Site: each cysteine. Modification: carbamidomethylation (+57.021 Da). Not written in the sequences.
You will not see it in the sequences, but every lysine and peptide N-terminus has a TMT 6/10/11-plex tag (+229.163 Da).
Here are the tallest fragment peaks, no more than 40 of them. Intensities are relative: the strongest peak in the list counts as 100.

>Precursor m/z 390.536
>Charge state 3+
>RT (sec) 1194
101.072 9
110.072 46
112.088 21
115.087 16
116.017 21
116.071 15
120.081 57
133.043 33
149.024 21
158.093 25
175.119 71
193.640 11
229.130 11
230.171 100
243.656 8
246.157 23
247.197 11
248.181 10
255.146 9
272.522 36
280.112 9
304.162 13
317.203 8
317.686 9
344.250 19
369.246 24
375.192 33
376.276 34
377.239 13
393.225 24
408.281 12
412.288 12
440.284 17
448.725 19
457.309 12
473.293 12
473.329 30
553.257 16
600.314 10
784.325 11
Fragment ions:
175.119 → y1
246.157 → y2
393.225 → y3
553.257 → y4
784.325 → y6
193.640 → b1^2+
457.309 → b2
158.093 → y1-17
229.130 → y2-17
440.284 → b2-17
600.314 → b3-17
112.088 → R-17 immonium
120.081 → F immonium
133.043 → C(cam) immonium
230.171 → tag ion
Suggested sequence: RACCFAR
Confidence: very strong
Not ruled out: none close
Modified residues: only the fixed ones; Molecular formula: C45[13C]4H81N16[15N]O12S2; Calculated monoisotopic mass: 1168.5797 Da; Intensity explained: 49%; Cleavages seen: 6 of 6; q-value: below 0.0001; Protein: Sarcoplasmic/endoplasmic reticulum calcium ATPase 1 (Atp2a1, Q8R429); Position in protein: 672-678; Organism: Mus musculus; Order not shown by the fragments: none

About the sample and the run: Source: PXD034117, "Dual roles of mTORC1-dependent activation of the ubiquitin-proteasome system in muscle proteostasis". organism=Mus musculus. Sample details: material: skeletal muscle. Peptides were generated by digestion with trypsin. Instrument used: Q Exactive HF.